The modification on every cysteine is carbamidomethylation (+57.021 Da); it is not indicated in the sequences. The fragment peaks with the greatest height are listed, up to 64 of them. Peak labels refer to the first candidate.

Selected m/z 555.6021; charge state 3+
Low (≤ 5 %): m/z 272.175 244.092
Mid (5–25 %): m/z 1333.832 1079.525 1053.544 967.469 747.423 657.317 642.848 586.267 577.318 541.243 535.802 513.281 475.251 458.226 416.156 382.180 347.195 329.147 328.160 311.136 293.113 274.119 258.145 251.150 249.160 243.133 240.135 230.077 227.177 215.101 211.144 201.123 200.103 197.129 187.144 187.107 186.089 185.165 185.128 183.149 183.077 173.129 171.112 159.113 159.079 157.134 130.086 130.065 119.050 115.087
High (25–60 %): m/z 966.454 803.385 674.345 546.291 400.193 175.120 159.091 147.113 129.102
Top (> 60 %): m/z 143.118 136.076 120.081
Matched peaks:
- y1, 147.113
- y3, 347.195
- y4, 475.251
- y5, 546.291
- y6, 674.345
- y7, 803.385
- y8, 966.454
- y9, 1079.525
- b2, 171.112
- b5, 586.267
- y1-18, 129.102
- y1-17, 130.086
- y2-18, 258.145
- y4-17, 458.226
- y6-17, 657.317
- b4-18, 382.180
- a2, 143.118
- int. QA, 200.103
- int. ND, 230.077
- int. YE, 293.113
- int. EQA-18, 311.136
- int. QAQ, 328.160
- int. EQA, 329.147
- int. NDW, 416.156
- imm(Y), 136.076
- imm(W), 159.091
Match: GLNDWIYEQAQAEK (confident, 99%)
Mods: none; Mass error: +0.2 ppm; Matched intensity: 58%; Source protein: Protein PBDC1 homolog (BJF96_g1215, A0A2J8E799); Position in protein: 147-160; Measured neutral mass: 1663.784 Da

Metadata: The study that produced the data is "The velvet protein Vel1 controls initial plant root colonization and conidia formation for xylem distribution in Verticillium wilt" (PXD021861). Sample: Verticillium dahliae JR2. The digesting enzyme was trypsin. MS/MS acquired on Q Exactive HF. The software merged each recognised isotope cluster into one peak at charge 1.